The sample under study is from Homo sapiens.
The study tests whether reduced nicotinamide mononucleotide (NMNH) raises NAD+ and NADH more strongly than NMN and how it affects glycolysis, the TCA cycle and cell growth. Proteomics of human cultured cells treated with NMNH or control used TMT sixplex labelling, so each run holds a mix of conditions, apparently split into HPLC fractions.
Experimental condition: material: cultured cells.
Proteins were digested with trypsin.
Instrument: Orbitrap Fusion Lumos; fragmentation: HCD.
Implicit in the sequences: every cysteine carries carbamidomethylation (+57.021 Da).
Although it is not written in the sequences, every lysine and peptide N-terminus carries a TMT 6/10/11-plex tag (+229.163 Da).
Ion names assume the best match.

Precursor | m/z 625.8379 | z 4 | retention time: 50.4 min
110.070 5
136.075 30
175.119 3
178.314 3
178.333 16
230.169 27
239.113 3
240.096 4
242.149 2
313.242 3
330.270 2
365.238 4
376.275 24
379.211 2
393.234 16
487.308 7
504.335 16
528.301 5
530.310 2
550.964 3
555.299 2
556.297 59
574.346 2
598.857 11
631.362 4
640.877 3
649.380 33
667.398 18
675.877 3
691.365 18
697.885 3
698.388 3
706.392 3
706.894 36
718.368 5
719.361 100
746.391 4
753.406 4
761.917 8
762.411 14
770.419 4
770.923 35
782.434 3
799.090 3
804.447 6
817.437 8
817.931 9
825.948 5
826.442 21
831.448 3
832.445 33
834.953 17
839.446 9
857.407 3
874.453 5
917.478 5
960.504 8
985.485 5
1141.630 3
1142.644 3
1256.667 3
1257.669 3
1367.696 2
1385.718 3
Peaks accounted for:
719.361	b(3)
556.297	b(2)
706.894	y(8)++
770.923	y(9)++
649.380	y(7)++
832.445	b(4)
136.075	Y immonium
230.169	tag ion
376.275	y(1)
826.442	y(10)-NH3++
667.398	y(3)
691.365	a(3)
834.953	y(10)++
393.234	b(1)
504.335	y(2)
762.411	y(9)-NH3++
598.857	y(6)++
839.446	y(5)
761.917	y(9)-H2O++
960.504	b(5)
487.308	y(2)-NH3
804.447	a(4)
528.301	a(2)
825.948	y(10)-H2O++
917.478	b(11)++
631.362	internal-DTKG
365.238	a(1)
698.388	y(8)-H2O++ isotope
697.885	y(8)-H2O++
831.448	b(9)++
530.310	internal-KGD
242.149	internal-IQ
Potential peptides: {"YYYIQQDTKGDYQK": "99%"}
Monoisotopic mass: 2499.3254 Da; Precursor mass error: -1.2 ppm; Bond coverage: 12 of 13; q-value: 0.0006; Precursor neutral mass: 2499.322 Da; Cleavage: one end was not made by the enzyme